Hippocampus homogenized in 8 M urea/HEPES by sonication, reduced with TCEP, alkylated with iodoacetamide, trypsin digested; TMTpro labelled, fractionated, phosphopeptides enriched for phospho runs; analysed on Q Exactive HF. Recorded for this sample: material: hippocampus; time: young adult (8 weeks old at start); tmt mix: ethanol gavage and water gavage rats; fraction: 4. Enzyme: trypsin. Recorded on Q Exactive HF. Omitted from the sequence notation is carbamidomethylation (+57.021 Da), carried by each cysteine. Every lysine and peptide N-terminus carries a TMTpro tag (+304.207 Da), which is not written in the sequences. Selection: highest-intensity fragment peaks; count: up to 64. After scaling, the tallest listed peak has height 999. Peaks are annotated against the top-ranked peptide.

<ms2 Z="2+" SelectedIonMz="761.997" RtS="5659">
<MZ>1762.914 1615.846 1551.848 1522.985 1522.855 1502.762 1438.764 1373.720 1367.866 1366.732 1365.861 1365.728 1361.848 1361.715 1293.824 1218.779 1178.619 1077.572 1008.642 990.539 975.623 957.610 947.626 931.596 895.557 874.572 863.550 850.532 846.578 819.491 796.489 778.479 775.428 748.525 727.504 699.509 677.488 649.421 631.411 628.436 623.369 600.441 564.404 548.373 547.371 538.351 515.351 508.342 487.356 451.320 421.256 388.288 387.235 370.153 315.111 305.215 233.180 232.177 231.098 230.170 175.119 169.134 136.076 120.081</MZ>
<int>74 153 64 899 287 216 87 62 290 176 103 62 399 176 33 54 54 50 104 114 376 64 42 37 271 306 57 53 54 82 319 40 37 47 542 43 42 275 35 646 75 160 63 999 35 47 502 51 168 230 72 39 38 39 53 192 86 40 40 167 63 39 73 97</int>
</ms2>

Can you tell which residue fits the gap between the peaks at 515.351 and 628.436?
The two peaks differ by 113.085; this matches leucine or isoleucine (L/I), residue mass 113.084.

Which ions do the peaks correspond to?
451.32 is y1 +K, 548.37 is y2 +P, 649.42 is y3 +T, 796.49 is y4 +F, 895.56 is y5 +V, 1008.64 is y6 +I, 515.35 is b2 +PL, 628.44 is b3 +I, 727.50 is b4 +V, 874.57 is b5 +F, 975.62 is b6 +T, 631.41 is y3-H2O, 778.48 is y4-H2O, 957.61 is b6-H2O, 487.36 is a2, 600.44 is a3, 699.51 is a4, 846.58 is a5, 947.63 is a6, 1522.99 is precursor, 120.08 is F immonium, 305.22 is tag ion

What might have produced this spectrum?
PLIVFTPK
Chance of being right: 0.99

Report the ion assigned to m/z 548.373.
What appears at m/z 548.373 is y2, namely the last 2 residues (PK), charge 1+.